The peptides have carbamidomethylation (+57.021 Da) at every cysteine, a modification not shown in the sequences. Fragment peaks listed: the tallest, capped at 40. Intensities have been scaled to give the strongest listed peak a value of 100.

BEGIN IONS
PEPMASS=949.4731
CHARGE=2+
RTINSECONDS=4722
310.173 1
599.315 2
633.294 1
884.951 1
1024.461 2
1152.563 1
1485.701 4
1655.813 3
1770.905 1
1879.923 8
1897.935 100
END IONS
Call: EIGLWFKPEEMVEYK, probable
Formula: C90H132N18O25S
Calculated monoisotopic mass: 1896.9332 Da
Precursor error: -0.8 ppm
Share of listed intensity explained: 92%
Cleavages seen: 7 of 14
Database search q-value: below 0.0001
Neutral mass: 1896.932 Da
Peak annotations: y2 +YK (310.173), y8 (1024.461), y9 +K (1152.563), y11 +WF (1485.701), y13 +GL (1655.813), y14++ +I (884.951), b5 (599.315), precursor (1897.935)

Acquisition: Proteolysis: trypsin. Acquired on timsTOF Pro.